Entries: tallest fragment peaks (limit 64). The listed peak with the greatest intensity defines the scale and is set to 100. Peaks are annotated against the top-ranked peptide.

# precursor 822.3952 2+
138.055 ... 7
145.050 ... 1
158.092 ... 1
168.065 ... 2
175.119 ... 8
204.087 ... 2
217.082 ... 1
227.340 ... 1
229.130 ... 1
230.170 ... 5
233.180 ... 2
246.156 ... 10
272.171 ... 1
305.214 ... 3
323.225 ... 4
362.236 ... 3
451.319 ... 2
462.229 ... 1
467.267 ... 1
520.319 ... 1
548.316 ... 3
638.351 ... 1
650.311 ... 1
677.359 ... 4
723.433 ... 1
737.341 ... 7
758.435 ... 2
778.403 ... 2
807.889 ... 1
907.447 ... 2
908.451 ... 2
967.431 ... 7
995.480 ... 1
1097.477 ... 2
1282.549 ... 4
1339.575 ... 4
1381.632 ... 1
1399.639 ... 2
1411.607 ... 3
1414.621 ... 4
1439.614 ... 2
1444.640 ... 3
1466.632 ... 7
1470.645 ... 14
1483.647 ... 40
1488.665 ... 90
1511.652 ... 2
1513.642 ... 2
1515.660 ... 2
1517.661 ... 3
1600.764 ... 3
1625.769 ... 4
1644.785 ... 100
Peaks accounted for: 175.119 y1 | 246.156 y2 | 462.229 y4 | 650.311 y6 | 737.341 y7 | 967.431 y9 | 1282.549 y11 | 362.236 b1 | 548.316 b2 | 677.359 b3 | 778.403 b4 | 907.447 b5 | 158.092 y1-NH3 | 229.130 y2-NH3 | 520.319 a2 | 305.214 cleaved tag
Match: (tmtpro)-GWETESTSSEAR
ID confidence: 0.90
Mods: a TMTpro tag on the N-terminus
Chemical formula: C62[13C]7H107N17[15N]2O27
Bond coverage: 9 of 11
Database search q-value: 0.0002
From protein: Ubiquitin carboxyl-terminal hydrolase 54 (Usp54, Q6IE24)
Species: Rattus norvegicus
Order not shown by the fragments: T7-S8, S9-E10

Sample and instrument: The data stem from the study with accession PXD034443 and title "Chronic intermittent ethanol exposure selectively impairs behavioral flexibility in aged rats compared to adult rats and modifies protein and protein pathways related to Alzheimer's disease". This sample is of Rattus norvegicus origin. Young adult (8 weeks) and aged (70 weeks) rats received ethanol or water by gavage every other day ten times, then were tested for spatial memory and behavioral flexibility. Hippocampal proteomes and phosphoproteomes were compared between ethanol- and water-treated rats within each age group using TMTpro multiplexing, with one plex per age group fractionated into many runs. Conditions of this sample: material: hippocampus; time: young adult (8 weeks old at start); tmt mix: ethanol gavage and water gavage rats; fraction: 12. Digestion: trypsin. The peptides were measured on Q Exactive HF.